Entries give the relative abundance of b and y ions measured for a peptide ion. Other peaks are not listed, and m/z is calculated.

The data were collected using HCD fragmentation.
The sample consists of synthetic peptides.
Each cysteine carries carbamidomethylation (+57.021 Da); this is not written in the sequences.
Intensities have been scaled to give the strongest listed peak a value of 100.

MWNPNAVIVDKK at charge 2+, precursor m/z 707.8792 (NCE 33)
(983.5884 100) y9
(318.1271 78) b2
(1097.6313 43) y10
(432.1700 25) b3
(492.2979 23) y9^2
(602.3872 21) y5
(275.2078 19) y2
(489.3031 19) y4
(390.2347 13) y3
(147.1128 12) y1
(549.3193 11) y10^2
(772.4927 11) y7
(886.5356 11) y8
(701.4556 10) y6
(1283.7107 4) y11
(642.3589 2) y11^2
(813.3712 2) b7
(1268.6456 2) b11
(714.3028 1) b6
(926.4553 1) b8

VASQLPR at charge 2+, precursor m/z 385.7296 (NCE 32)
(600.3464 100) y5
(671.3835 72) y6
(385.2558 25) y3
(272.1717 23) y2
(171.1128 21) b2
(513.3143 13) y4
(175.1190 11) y1
(257.1608 4) y4^2

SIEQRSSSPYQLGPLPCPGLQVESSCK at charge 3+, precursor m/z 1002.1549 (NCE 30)
(1361.6188 100) y12
(1104.5354 87) y10
(681.3130 79) y12^2
(875.4218 37) b8
(1433.7019 36) b13
(1376.6804 29) b12
(1263.5964 25) b11
(1264.5660 24) y11
(552.7713 19) y10^2
(632.3018 18) b11^2
(709.3185 18) y6
(1135.5378 18) b10
(632.7867 16) y11^2
(717.3546 16) b13^2
(610.2501 15) y5
(481.2075 13) y4
(786.3815 12) y14^2
(814.8922 12) y15^2
(837.3771 12) y7
(688.8439 11) b12^2
(1571.7556 11) y14
(1643.8387 11) b15
(788.3897 10) b7
(1628.7771 10) y15
(765.8810 9) b14^2
(871.4342 8) y16^2
(201.1234 7) b2
(614.3256 7) b5
(1007.4826 7) y9
(307.1435 6) y2
(568.2725 6) b10^2
(394.1755 5) y3
(701.3577 5) b6
(950.4612 5) y8
(1474.7029 5) y13
(486.7409 4) b9^2
(822.4230 4) b15^2
(1065.5216 3) y19^2
(147.1128 2) y1
(330.1660 2) b3
(737.8550 2) y13^2
(1148.5731 2) b21^2

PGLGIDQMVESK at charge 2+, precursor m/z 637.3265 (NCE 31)
(147.1128 100) y1
(234.1448 87) y2
(155.0815 60) b2
(1006.4874 53) y9
(836.3818 47) y7
(1176.5929 40) y11
(268.1656 27) b3
(325.1870 27) b4
(363.1874 20) y3
(553.2980 20) b6
(721.3549 20) y6
(1040.5081 20) b10
(1119.5714 20) y10
(438.2711 13) b5
(462.2558 13) y4
(911.4655 13) b9
(949.4659 13) y8
(681.3566 7) b7
(1127.5402 7) b11

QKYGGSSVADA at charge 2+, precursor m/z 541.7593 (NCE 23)
(205.0819 100) y2
(497.2354 91) b10^2
(276.1190 47) y3
(807.3995 34) b8
(878.4366 32) b9
(439.7220 23) b9^2
(404.2034 20) b8^2
(826.3577 20) y9
(708.3311 9) b7
(354.6692 7) b7^2
(462.2195 7) y5
(954.4527 7) y10
(477.2456 6) b4
(663.2944 6) y8
(420.2242 5) b3

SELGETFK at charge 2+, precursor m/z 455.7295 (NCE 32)
(694.3770 100) y6
(217.0819 71) b2
(581.2930 69) y5
(294.1812 29) y2
(395.2289 25) y3
(147.1128 11) y1
(524.2715 6) y4
(823.4196 4) y7

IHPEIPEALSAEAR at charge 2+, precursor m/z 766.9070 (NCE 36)
(1282.6637 100) y12
(251.1503 64) b2
(943.4843 56) y9
(1056.5684 15) y10
(246.1561 13) y2
(717.3890 12) y7
(1185.6110 7) y11
(175.1190 6) y1
(472.2458 4) y9^2
(477.2456 4) b4
(533.2678 4) y5
(846.4316 3) y8
(446.2358 2) y4
(646.3519 2) y6
(590.3297 1) b5
(710.3650 1) y13^2

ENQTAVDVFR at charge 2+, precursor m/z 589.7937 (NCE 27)
(706.3882 100) y6
(635.3511 96) y5
(536.2827 90) y4
(807.4359 88) y7
(421.2558 27) y3
(322.1874 25) y2
(935.4945 25) y8
(244.0928 16) b2
(372.1514 13) b3
(175.1190 10) y1
(468.2509 7) y8^2
(473.1991 5) b4
(544.2361 4) b5
(525.2723 2) y9^2
(643.3046 1) b6

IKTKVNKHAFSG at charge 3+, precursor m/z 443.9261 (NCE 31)
(608.8435 100) y11^2
(544.7960 86) y10^2
(163.0713 35) y2
(859.4421 17) y8
(584.3535 15) b10^2
(242.1863 12) b2
(760.3737 11) y7
(310.1397 9) y3
(494.2722 9) y9^2
(518.2358 9) y5
(510.8193 8) b9^2
(646.3307 5) y6
(1088.5847 5) y10
(430.2247 3) y8^2
(627.8695 3) b11^2
(987.5370 3) y9
(343.2340 2) b3
(381.1768 2) y4

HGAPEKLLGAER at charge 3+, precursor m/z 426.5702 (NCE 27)
(545.3042 100) y5
(432.2201 98) y4
(367.2032 44) b7^2
(492.2201 39) b5
(658.3882 35) y6
(620.3151 24) b6
(266.1248 21) b3
(423.7452 17) b8^2
(506.7929 14) y9^2
(570.8222 12) y11^2
(195.0876 11) b2
(175.1190 8) y1
(393.7452 6) y7^2
(310.6612 5) b6^2
(375.1987 5) y3
(542.3115 4) y10^2
(273.1557 3) y5^2
(733.3992 3) b7
(786.4832 3) y7
(304.1616 2) y2
(329.6978 2) y6^2
(363.1775 2) b4